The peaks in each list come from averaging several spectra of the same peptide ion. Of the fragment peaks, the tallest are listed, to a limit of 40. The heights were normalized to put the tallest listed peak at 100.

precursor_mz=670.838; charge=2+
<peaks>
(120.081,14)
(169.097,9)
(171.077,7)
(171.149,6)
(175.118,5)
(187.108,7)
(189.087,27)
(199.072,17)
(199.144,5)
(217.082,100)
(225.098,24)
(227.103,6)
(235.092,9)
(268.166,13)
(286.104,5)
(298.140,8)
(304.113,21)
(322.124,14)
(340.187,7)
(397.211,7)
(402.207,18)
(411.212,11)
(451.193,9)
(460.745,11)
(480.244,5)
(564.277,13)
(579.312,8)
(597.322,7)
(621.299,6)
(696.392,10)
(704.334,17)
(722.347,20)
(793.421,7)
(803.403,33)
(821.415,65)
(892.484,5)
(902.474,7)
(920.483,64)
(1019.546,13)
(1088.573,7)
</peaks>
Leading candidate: SHPEIGTVVVSES
Match confidence: 99%
Modifications: none; Monoisotopic mass: 1339.6620 Da; Cleavages seen: 9 of 12; Protein: Protein rof (rof, P0AFW8); Position in protein: 72-84; Protein's organism: Escherichia coli
Fragment matches:
  169.097 internal VS-H2O
  171.149 internal VV-CO
  187.108 internal VS
  199.144 internal VV
  217.082 y2-H2O
  225.098 b2
  227.103 internal PE
  235.092 y2
  304.113 y3-H2O
  322.124 y3
  340.187 internal PEI
  397.211 internal PEIG
  402.207 b8-H2O^2
  411.212 b8^2
  451.193 b4
  460.745 b9^2
  564.277 b5
  597.322 internal PEIGTV
  621.299 b6
  704.334 b7-H2O
  722.347 b7
  793.421 a8
  803.403 b8-H2O
  821.415 b8
  892.484 a9
  902.474 b9-H2O
  920.483 b9
  1019.546 b10
  1088.573 b11-H2O

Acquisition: The biological source of the sample is Escherichia coli. The technique used to fragment the peptides was HCD.